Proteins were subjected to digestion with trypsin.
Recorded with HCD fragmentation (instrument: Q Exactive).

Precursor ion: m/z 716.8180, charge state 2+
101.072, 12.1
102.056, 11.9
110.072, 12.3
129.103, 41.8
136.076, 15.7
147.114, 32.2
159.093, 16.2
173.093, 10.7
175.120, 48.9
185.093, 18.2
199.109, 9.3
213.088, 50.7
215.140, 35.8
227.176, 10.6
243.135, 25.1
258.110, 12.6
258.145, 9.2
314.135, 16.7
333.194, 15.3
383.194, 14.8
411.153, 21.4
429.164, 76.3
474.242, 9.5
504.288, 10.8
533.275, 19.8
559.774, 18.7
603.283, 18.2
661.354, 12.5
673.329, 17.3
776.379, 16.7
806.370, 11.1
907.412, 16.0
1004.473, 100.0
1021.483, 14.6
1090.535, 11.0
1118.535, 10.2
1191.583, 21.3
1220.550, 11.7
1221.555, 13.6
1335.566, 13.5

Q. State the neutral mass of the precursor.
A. Mass (neutral) 1431.621 Da, computed as (m/z − 1.00728) × 2.

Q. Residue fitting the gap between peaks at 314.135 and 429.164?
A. Gap: 115.029 | Match: aspartate (D) | Residue mass: 115.027

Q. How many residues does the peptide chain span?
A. Residue count: 13.

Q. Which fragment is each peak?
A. 147.11 [y1]; 333.19 [y2]; 533.28 [y4]; 806.37 [y7]; 907.41 [y8]; 1004.47 [y9]; 1220.55 [y11]; 1335.57 [y12]; 213.09 [b2]; 314.14 [b3]; 429.16 [b4]; 129.10 [y1-H2O]; 411.15 [b4-H2O]; 185.09 [a2]; 173.09 [internal-TA]; 199.11 [internal-PT]; 102.06 [imm E]; 159.09 [imm W]; 1221.56 [y11 M+1]

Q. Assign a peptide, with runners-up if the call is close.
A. {"PDTDPTASDAEWK": 0.99}

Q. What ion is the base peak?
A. m/z 1004.473 is assigned as y9, that is, the last 9 residues (PTASDAEWK), charge 1+.

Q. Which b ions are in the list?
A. b2, b3 and b4.

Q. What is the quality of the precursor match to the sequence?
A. That is an error of +4.2 ppm, since the calculated m/z is 716.8150.